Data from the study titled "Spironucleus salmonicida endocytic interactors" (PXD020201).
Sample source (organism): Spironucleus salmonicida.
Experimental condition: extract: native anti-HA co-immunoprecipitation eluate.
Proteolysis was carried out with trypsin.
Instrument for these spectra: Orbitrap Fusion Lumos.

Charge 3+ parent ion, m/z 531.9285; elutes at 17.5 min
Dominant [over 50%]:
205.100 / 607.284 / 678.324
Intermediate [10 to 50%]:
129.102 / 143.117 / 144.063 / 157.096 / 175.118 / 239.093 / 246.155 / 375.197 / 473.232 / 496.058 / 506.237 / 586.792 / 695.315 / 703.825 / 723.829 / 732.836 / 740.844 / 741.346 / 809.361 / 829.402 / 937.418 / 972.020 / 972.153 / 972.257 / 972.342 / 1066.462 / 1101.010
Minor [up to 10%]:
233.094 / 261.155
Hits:
1. LGQTKEQMATMEAR: high
Elemental formula: C64H112N20O23S2; Monoisotopic mass: 1592.7651 Da; Error: -0.9 ppm; Share of listed intensity explained: 64%; Cleavages seen: 10 of 13; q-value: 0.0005; Measured neutral mass: 1592.764 Da; Residues whose order the peaks leave open: G2-K5
Assignments: 143.117 a2, 175.118 y1, 205.100 internal-TM-CO, 233.094 internal-TM, 246.155 y2, 375.197 y3, 506.237 y4, 607.284 y5, 678.324 y6, 703.825 y12-NH3++, 740.844 y13++, 741.346 y13++ iso1, 809.361 y7, 937.418 y8, 1066.462 y9